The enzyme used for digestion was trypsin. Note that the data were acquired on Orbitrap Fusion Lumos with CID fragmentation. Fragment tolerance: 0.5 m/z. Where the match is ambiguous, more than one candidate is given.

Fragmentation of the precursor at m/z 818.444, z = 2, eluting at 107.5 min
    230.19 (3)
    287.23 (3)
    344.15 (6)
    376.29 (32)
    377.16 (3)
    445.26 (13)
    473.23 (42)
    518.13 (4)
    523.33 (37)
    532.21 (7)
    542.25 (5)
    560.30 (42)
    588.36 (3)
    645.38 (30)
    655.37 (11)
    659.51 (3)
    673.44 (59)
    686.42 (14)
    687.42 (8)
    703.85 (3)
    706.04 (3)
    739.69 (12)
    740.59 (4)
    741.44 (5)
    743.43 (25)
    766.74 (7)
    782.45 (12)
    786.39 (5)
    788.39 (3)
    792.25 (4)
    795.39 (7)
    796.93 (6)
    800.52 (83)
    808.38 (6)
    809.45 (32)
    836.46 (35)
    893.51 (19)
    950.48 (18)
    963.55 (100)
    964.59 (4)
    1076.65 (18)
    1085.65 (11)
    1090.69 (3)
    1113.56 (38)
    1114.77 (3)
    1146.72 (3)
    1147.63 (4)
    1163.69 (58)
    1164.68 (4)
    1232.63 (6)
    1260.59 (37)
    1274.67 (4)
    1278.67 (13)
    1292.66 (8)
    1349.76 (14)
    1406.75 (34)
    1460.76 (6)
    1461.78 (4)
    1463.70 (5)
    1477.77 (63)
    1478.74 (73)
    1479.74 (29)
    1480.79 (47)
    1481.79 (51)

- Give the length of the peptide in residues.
  It contains 11 residues.

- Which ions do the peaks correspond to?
  376.29 (y1 +K[TMT6plex]), 523.33 (y2 +F), 686.42 (y3 +Y), 743.43 (y4 +G), 800.52 (y5 +G), 963.55 (y6 +Y), 1076.65 (y7 +I), 1163.69 (y8 +S), 1292.66 (y9 +E), 1349.76 (y10 +G), 287.23 (b1 +[TMT6plex]-G), 344.15 (b2 +G), 473.23 (b3 +E), 560.30 (b4 +S), 673.44 (b5 +I), 836.46 (b6 +Y), 893.51 (b7 +G), 950.48 (b8 +G), 1113.56 (b9 +Y), 1260.59 (b10 +F), 782.45 (y5-H2O), 1146.72 (y8-NH3), 1274.67 (y9-H2O), 542.25 (b4-H2O), 655.37 (b5-H2O), 445.26 (a3), 645.38 (a5), 808.38 (a6), 1085.65 (a9), 1232.63 (a10), 809.45 (parent-H2O^2+), 377.16 (y1 iso1), 687.42 (y3 iso1), 964.59 (y6 iso1), 1164.68 (y8 iso1)

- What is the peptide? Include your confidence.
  {"[TMT6plex]-GGESIYGGYFK[TMT6plex]": "99%"}

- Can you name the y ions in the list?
  y1, y2, y3, y4, y5, y6, y7, y8, y9 and y10.